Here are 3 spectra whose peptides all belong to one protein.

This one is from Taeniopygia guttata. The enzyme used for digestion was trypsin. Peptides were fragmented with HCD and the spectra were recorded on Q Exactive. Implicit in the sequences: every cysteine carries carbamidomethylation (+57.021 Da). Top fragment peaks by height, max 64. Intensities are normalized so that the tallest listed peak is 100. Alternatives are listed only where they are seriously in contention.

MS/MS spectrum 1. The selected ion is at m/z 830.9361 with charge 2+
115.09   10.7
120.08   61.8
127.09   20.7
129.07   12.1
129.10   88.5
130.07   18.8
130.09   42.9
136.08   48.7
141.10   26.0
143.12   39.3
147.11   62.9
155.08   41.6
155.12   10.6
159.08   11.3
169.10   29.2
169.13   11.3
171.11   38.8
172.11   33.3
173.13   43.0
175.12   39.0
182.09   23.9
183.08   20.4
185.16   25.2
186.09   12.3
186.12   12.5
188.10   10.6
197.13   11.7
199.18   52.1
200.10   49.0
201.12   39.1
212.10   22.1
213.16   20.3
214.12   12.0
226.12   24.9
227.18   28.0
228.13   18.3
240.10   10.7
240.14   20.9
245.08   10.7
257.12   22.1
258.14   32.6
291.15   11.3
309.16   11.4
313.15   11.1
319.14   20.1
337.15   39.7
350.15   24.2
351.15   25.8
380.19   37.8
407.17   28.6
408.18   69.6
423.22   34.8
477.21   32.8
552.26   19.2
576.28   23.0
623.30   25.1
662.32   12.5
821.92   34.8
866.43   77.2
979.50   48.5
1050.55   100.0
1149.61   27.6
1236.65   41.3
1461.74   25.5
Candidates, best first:
  QAGPASVALGSVAEFEK: 90%
Ions assigned:
115.09   10.7 "?"
120.08   61.8 "imm. F"
127.09   20.7 "internal GP-CO"
129.07   12.1 "internal AG"
129.10   88.5 "y1-H2O"
130.07   18.8 "?"
130.09   42.9 "y1-NH3"
136.08   48.7 "?"
141.10   26.0 "internal PA-CO"
143.12   39.3 "internal VA-CO"
147.11   62.9 "y1"
155.08   41.6 "internal GP"
155.12   10.6 "?"
159.08   11.3 "internal AS"
169.10   29.2 "internal PA"
169.13   11.3 "?"
171.11   38.8 "internal VA"
172.11   33.3 "a2"
173.13   43.0 "?"
175.12   39.0 "?"
182.09   23.9 "b2-H2O"
183.08   20.4 "b2-NH3"
185.16   25.2 "?"
186.09   12.3 "?"
186.12   12.5 "?"
188.10   10.6 "?"
197.13   11.7 "?"
199.18   52.1 "?"
200.10   49.0 "b2"
201.12   39.1 "?"
212.10   22.1 "?"
213.16   20.3 "?"
214.12   12.0 "?"
226.12   24.9 "internal AGP"
227.18   28.0 "?"
228.13   18.3 "?"
240.10   10.7 "b3-NH3"
240.14   20.9 "?"
245.08   10.7 "?"
257.12   22.1 "b3"
258.14   32.6 "y2-H2O"
291.15   11.3 "?"
309.16   11.4 "?"
313.15   11.1 "internal GPAS"
319.14   20.1 "?"
337.15   39.7 "b4-NH3"
350.15   24.2 "?"
351.15   25.8 "?"
380.19   37.8 "?"
407.17   28.6 "?"
408.18   69.6 "b5-NH3"
423.22   34.8 "y3"
477.21   32.8 "?"
552.26   19.2 "y4"
576.28   23.0 "?"
623.30   25.1 "y5"
662.32   12.5 "?"
821.92   34.8 "parent-H2O^2"
866.43   77.2 "y8"
979.50   48.5 "y9"
1050.55   100.0 "y10"
1149.61   27.6 "y11"
1236.65   41.3 "y12"
1461.74   25.5 "y15"

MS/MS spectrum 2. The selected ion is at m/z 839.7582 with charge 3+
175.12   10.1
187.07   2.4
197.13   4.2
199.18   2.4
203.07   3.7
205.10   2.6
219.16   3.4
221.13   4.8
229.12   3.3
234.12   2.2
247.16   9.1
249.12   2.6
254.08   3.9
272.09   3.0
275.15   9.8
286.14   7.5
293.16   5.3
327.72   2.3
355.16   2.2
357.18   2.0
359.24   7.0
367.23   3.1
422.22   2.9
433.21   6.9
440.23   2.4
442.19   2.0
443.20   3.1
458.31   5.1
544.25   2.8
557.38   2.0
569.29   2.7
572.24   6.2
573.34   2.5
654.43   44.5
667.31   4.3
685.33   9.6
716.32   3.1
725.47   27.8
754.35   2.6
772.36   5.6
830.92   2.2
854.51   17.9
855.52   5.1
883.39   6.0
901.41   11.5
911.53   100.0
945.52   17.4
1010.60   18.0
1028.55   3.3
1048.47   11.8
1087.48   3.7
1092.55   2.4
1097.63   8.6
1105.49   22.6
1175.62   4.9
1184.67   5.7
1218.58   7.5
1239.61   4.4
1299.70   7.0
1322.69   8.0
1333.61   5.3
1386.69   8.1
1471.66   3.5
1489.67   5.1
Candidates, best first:
  TFGHELSEFGLDSSVGEAPVVAIR: 99%
Ions assigned:
175.12   10.1 "y1"
187.07   2.4 "internal GE"
197.13   4.2 "internal PV"
199.18   2.4 "?"
203.07   3.7 "internal DS"
205.10   2.6 "internal FG"
219.16   3.4 "?"
221.13   4.8 "a2"
229.12   3.3 "internal LD"
234.12   2.2 "?"
247.16   9.1 "?"
249.12   2.6 "b2"
254.08   3.9 "?"
272.09   3.0 "?"
275.15   9.8 "?"
286.14   7.5 "internal GLD"
293.16   5.3 "?"
327.72   2.3 "y6^2"
355.16   2.2 "internal GEAP"
357.18   2.0 "internal VGEA"
359.24   7.0 "y3"
367.23   3.1 "internal APVV"
422.22   2.9 "?"
433.21   6.9 "internal FGLD"
440.23   2.4 "?"
442.19   2.0 "?"
443.20   3.1 "b4"
458.31   5.1 "y4"
544.25   2.8 "b10-H2O^2"
557.38   2.0 "y5"
569.29   2.7 "?"
572.24   6.2 "b5"
573.34   2.5 "?"
654.43   44.5 "y6"
667.31   4.3 "b12^2"
685.33   9.6 "b6"
716.32   3.1 "?"
725.47   27.8 "y7"
754.35   2.6 "?"
772.36   5.6 "b7"
830.92   2.2 "?"
854.51   17.9 "y8"
855.52   5.1 "?"
883.39   6.0 "b8-H2O"
901.41   11.5 "b8"
911.53   100.0 "y9"
945.52   17.4 "?"
1010.60   18.0 "y10"
1028.55   3.3 "?"
1048.47   11.8 "b9"
1087.48   3.7 "b10-H2O"
1092.55   2.4 "?"
1097.63   8.6 "y11"
1105.49   22.6 "b10"
1175.62   4.9 "?"
1184.67   5.7 "y12"
1218.58   7.5 "b11"
1239.61   4.4 "?"
1299.70   7.0 "y13"
1322.69   8.0 "?"
1333.61   5.3 "b12"
1386.69   8.1 "?"
1471.66   3.5 "?"
1489.67   5.1 "b14-H2O"

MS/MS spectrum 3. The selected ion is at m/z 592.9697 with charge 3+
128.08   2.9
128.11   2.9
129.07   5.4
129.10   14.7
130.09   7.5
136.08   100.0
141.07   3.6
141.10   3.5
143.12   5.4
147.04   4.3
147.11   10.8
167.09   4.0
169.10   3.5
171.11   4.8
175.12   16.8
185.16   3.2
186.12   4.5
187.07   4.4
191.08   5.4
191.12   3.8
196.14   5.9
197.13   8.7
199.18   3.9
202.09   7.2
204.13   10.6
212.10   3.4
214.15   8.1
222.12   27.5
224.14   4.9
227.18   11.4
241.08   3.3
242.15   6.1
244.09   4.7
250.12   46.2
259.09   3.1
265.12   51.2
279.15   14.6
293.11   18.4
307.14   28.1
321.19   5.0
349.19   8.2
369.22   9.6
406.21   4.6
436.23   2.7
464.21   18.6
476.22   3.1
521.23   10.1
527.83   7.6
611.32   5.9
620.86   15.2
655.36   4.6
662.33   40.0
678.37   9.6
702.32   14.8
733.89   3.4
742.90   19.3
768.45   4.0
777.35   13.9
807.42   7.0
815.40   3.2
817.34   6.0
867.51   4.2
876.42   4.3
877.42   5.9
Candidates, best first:
  YEEDGEGIVLFRPPR: 99%
Ions assigned:
128.08   2.9 "?"
128.11   2.9 "?"
129.07   5.4 "?"
129.10   14.7 "?"
130.09   7.5 "?"
136.08   100.0 "imm. Y"
141.07   3.6 "?"
141.10   3.5 "?"
143.12   5.4 "?"
147.04   4.3 "?"
147.11   10.8 "?"
167.09   4.0 "?"
169.10   3.5 "?"
171.11   4.8 "?"
175.12   16.8 "y1"
185.16   3.2 "?"
186.12   4.5 "?"
187.07   4.4 "?"
191.08   5.4 "?"
191.12   3.8 "?"
196.14   5.9 "?"
197.13   8.7 "?"
199.18   3.9 "?"
202.09   7.2 "?"
204.13   10.6 "?"
212.10   3.4 "?"
214.15   8.1 "?"
222.12   27.5 "?"
224.14   4.9 "?"
227.18   11.4 "?"
241.08   3.3 "?"
242.15   6.1 "?"
244.09   4.7 "internal GEG"
250.12   46.2 "?"
259.09   3.1 "?"
265.12   51.2 "a2"
279.15   14.6 "?"
293.11   18.4 "b2"
307.14   28.1 "?"
321.19   5.0 "?"
349.19   8.2 "?"
369.22   9.6 "y3"
406.21   4.6 "?"
436.23   2.7 "?"
464.21   18.6 "?"
476.22   3.1 "?"
521.23   10.1 "?"
527.83   7.6 "y9^2"
611.32   5.9 "?"
620.86   15.2 "y11^2"
655.36   4.6 "y5-NH3"
662.33   40.0 "?"
678.37   9.6 "y12^2"
702.32   14.8 "?"
733.89   3.4 "y13-H2O^2"
742.90   19.3 "y13^2"
768.45   4.0 "y6-NH3"
777.35   13.9 "?"
807.42   7.0 "y14^2"
815.40   3.2 "?"
817.34   6.0 "?"
867.51   4.2 "y7-NH3"
876.42   4.3 "?"
877.42   5.9 "?"

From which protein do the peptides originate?
Protein disulfide-isomerase (PDIA3, H0ZIZ6).

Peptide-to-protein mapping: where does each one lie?
QAGPASVALGSVAEFEK (164-180), YEEDGEGIVLFRPPR (229-243), TFGHELSEFGLDSSVGEAPVVAIR (339-362).

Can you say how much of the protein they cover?
The protein has 540 residues and they cover 56 of them (10%).